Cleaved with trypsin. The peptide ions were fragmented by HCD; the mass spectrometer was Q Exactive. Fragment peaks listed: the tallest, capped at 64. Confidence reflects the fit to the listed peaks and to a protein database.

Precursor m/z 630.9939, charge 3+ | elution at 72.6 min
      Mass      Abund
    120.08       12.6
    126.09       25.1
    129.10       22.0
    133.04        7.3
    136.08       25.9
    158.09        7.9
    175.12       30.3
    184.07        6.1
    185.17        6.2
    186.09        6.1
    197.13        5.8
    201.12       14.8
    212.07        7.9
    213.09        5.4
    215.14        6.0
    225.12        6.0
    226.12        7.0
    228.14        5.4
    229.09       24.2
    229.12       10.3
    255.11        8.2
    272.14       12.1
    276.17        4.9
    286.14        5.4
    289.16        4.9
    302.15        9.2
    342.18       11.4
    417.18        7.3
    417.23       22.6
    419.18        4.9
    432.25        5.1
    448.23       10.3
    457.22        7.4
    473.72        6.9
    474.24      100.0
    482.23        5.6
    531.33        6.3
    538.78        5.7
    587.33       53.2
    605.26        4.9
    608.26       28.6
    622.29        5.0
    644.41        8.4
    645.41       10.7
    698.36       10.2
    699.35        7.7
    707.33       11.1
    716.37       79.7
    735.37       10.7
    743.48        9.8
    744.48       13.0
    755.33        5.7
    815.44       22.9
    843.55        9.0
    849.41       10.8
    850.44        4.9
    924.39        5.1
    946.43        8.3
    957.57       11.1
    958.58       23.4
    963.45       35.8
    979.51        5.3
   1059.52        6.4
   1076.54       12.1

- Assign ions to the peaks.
  136.08 Y immonium, 158.09 y1-NH3, 175.12 y1, 186.09 internal AN, 201.12 internal VE-CO, 212.07 b2-NH3, 228.14 internal NL, 229.09 b2, 229.12 internal VE, 272.14 y2-NH3, 289.16 y2, 342.18 b3, 457.22 y5-NH3, 473.72 b8-NH3^2+, 474.24 y5, 482.23 b8^2+, 538.78 b9^2+, 587.33 y6, 698.36 y7-H2O, 699.35 y7-NH3, 716.37 y7, 815.44 y8, 849.41 b7, 946.43 b8-NH3, 963.45 b8, 1059.52 b9-NH3, 1076.54 b9

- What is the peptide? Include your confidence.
  NNLKTDYNLVELGGANR, 99%

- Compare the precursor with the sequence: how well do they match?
  The calculated m/z equals 630.9938; accordingly, the error equals +0.2 ppm.

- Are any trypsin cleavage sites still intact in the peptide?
  1, on the C-terminal side of K4.